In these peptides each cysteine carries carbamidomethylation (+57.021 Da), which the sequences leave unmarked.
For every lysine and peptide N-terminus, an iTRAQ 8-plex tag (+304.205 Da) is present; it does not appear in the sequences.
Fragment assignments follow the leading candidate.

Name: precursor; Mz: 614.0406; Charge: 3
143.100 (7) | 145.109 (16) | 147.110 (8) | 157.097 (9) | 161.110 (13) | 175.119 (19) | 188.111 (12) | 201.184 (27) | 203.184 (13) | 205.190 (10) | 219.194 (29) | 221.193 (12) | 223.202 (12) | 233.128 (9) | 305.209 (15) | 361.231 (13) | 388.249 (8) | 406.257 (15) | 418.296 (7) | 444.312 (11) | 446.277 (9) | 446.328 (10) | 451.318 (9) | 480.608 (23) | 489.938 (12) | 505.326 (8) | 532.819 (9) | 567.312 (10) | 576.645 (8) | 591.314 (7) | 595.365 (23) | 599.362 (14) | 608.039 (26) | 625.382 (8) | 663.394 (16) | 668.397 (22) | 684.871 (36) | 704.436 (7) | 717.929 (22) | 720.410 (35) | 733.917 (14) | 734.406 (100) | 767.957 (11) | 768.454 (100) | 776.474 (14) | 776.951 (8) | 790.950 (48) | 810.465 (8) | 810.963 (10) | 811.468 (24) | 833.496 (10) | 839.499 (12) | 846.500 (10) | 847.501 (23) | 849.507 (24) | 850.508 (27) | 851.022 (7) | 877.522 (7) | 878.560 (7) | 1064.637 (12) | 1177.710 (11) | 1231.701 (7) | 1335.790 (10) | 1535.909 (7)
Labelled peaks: 175.119 -> y1; 361.231 -> y3^2+; 850.508 -> y4; 1064.637 -> y6; 532.819 -> y6^2+; 1177.710 -> y7; 1335.790 -> y9; 668.397 -> y9^2+; 717.929 -> y10^2+; 406.257 -> b1; 505.326 -> b2; 663.394 -> b4; 776.474 -> b5; 877.522 -> b6; 833.496 -> b10^2+; 704.436 -> y3-17; 1231.701 -> y8-17; 608.039 -> precursor-18^3+; 305.209 -> tag ion
Interpretation: TVSALTLENKR
Posterior probability: 0.99
Alternatives: none
Mods: only the fixed ones
Precursor mass error: -2.1 ppm
Matched intensity: 25%
Bonds covered: 8 of 10
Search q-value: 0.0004
Protein match: ABC transmembrane type-1 domain-containing protein (PTTT1_LOCUS41032, A0A8J9TAL0)
Protein positions: 58-68
Taxon: Phaeodactylum tricornutum

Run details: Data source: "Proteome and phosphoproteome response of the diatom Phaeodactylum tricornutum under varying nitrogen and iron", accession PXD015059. The origin of the sample is Phaeodactylum tricornutum. Protein digestion was performed with trypsin. The instrument was LTQ Orbitrap Velos.